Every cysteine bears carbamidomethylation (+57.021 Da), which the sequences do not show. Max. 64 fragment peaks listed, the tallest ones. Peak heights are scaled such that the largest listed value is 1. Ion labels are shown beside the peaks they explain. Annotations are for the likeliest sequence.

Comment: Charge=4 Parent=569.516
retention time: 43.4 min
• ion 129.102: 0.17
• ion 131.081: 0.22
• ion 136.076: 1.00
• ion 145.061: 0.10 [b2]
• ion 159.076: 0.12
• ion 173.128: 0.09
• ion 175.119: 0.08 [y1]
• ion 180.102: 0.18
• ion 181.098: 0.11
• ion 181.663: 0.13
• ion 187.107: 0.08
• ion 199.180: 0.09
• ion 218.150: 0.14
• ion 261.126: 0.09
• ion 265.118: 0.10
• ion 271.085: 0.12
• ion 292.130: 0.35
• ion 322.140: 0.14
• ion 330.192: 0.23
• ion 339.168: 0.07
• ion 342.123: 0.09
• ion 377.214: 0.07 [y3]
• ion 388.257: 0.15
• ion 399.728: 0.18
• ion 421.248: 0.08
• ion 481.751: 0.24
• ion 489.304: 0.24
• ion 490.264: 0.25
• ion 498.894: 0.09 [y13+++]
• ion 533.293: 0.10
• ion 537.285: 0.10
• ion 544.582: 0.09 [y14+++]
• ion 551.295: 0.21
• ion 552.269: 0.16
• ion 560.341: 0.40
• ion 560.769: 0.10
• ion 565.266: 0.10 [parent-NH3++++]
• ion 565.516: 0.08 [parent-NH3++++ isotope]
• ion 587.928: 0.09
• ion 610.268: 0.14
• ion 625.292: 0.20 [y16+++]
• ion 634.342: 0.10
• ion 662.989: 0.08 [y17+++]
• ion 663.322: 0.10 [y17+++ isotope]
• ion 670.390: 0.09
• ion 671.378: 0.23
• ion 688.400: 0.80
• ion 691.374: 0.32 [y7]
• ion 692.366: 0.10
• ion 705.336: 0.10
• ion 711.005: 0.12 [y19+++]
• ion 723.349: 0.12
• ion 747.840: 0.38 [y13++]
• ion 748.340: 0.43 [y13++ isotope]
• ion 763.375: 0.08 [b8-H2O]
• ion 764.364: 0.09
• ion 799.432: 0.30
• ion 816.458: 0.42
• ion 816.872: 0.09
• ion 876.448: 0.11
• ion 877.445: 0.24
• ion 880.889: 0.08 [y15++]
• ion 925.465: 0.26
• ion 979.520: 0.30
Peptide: GSGSIIEHPCEECKGTGVTTR, probability 0.99
Theoretical neutral mass: 2274.0369 Da
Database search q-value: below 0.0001
From protein: Chaperone protein DnaJ 1 (dnaJ1, P9WNV9)
Residues whose order the peaks leave open: G1-S2, G3-S4, P9-K14, G15-V18
Probable second peptide in the scan: SAYQQATGLAK/2 at m/z 569.30, with 159.076 [b2], 218.150 [y2], 322.140 [b3], 388.257 [y4], 489.304 [y5], 560.341 [y6], 688.400 [y7], 816.458 [y8], 979.520 [y9]

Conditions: This one is from Mycobacterium tuberculosis H37Rv. Proteolysis: trypsin. Recorded on Orbitrap Eclipse.